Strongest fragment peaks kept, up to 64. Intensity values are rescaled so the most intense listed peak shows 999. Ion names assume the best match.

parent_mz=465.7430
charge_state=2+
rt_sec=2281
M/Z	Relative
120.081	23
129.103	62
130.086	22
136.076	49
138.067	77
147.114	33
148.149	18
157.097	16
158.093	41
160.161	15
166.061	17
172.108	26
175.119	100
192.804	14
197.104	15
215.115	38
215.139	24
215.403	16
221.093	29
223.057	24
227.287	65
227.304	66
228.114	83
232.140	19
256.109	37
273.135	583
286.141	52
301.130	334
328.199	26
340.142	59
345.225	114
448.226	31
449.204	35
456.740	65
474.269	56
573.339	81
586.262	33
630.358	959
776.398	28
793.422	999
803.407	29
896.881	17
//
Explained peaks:
mz,ion
175.119,y1
232.140,y2
345.225,y3
474.269,y4
573.339,y5
630.358,y6
793.422,y7
301.130,b2
586.262,b5
158.093,y1-NH3
215.115,y2-NH3
328.199,y3-NH3
776.398,y7-NH3
340.142,b3-H2O
273.135,a2
456.740,parent-H2O^2
129.103,GV-CO internal
157.097,GV internal
221.093,YG internal
286.141,GVE internal
449.204,YGVE internal
136.076,immonium Y
Top candidate: HYGVELGR
Assignment confidence: confident
Modifications: none
Formula: C41H63N13O12
Monoisotopic mass: 929.4719 Da
Specificity: one end was not made by the enzyme
Order taken from the database: none

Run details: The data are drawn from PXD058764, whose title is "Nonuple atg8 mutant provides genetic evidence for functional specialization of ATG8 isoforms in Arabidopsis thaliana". The sample material stems from Arabidopsis thaliana. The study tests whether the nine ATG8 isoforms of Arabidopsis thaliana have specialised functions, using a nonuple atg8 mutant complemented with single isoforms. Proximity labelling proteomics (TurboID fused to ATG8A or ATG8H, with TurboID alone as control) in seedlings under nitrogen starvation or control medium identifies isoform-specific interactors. Conditions of this sample: strain: Col-0; material: seedlings, 7-day-old; extract: streptavidin pull-down of biotinylated proteins, on-bead trypsin digest. Protease: trypsin. Note that the data were acquired on Orbitrap Exploris 480 with HCD fragmentation.